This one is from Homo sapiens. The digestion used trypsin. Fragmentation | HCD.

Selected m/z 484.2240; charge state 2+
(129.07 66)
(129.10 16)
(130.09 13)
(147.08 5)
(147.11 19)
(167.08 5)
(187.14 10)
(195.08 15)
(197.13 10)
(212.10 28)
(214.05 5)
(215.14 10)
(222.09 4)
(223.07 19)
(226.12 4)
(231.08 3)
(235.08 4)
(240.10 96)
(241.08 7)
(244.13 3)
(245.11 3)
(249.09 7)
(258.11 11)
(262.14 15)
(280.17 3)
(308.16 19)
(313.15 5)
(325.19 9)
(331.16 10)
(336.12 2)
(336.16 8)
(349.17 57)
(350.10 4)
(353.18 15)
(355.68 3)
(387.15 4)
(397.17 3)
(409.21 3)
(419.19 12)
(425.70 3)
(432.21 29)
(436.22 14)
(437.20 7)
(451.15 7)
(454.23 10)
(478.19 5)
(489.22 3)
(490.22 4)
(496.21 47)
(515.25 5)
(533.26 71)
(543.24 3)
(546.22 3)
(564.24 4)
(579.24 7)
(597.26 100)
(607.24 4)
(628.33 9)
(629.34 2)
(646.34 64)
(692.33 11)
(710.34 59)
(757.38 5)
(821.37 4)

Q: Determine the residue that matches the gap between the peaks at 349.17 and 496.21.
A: For a gap of 147.04, the match is methionine (M) with oxidation, with residue mass 147.04.

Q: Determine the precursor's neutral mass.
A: 966.433 Da, the result of (m/z minus 1.00728) times 2.

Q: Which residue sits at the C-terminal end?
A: K (lysine).

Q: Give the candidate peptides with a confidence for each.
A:
  EQLTM(ox)SDK	confident, 99%

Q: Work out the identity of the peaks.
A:
129.10 → y1-H2O
130.09 → y1-NH3
147.11 → y1
187.14 → int LT-CO
197.13 → int LT-H2O
215.14 → int LT
231.08 → int TM(ox)-H2O
235.08 → int M(ox)S
240.10 → b2-H2O
241.08 → b2-NH3
244.13 → y2-H2O
245.11 → y2-NH3
249.09 → int TM(ox)
258.11 → b2
262.14 → y2
331.16 → y3-H2O
336.12 → int TM(ox)S
349.17 → y3
350.10 → int M(ox)SD
353.18 → b3-H2O
355.68 → y6++
432.21 → y4-CH4SO
451.15 → int TM(ox)SD
454.23 → b4-H2O
478.19 → y4-H2O
496.21 → y4
533.26 → y5-CH4SO
579.24 → y5-H2O
597.26 → y5
646.34 → y6-CH4SO
692.33 → y6-H2O
710.34 → y6
821.37 → y7-NH3

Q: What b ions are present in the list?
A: b2.

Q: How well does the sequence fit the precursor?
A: With a calculated m/z of 484.2237, the error comes to +0.7 ppm.

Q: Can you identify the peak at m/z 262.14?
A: What appears at m/z 262.14 is y2, namely the last 2 residues (DK), charge 1+.

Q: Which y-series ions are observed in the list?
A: y1, y2, y3, y4, y5 and y6.